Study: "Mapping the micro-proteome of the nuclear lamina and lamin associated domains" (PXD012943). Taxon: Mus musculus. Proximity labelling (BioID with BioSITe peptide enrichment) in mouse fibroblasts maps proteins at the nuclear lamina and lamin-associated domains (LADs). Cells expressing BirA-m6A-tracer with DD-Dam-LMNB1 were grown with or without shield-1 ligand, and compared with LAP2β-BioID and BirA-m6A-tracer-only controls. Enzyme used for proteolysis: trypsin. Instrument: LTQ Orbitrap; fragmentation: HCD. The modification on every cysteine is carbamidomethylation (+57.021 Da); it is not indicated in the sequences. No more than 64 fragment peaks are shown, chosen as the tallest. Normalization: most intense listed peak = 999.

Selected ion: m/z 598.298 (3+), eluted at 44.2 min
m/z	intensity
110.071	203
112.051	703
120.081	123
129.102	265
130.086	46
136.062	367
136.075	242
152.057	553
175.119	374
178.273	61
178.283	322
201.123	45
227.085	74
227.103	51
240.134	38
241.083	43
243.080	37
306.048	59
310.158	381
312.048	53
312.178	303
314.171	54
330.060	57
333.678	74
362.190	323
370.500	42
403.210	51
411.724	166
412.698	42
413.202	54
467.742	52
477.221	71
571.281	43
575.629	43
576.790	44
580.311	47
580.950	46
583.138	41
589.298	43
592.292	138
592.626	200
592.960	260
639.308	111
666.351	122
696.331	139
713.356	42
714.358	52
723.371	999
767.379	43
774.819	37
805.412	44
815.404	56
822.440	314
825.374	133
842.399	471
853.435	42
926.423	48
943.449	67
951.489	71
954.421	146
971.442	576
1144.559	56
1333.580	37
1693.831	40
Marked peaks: y1 175.119, y2 312.178, y3 666.351, y3 2+ 333.678, y4 723.371, y4 2+ 362.190, y5 822.440, y5 2+ 411.724, y6 951.489, b6 713.356, b7 842.399, b8 971.442, y5-NH3 805.412, y5-NH3 2+ 403.210, b5-NH3 639.308, b6-NH3 696.331, b7-NH3 825.374, b7-H2O 2+ 412.698, b8-NH3 954.421, b8-H2O 2+ 477.221, a8 943.449, precursor-H2O 3+ 592.292, precursor-NH3 3+ 592.626, immonium H 110.071, precursor-NH3 3+ isotope 592.960
Match: QLREEGEEVGK[+226.0776]HR
Confidence in the match: good
Modified residues: biotinylation on K11; Molecular formula: C74H121N25O25S; Monoisotopic mass: 1791.8686 Da; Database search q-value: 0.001; Protein match: Coiled-coil domain-containing protein 12 (Ccdc12, Q8R344); Residues: 43-55; Precursor neutral mass: 1791.872 Da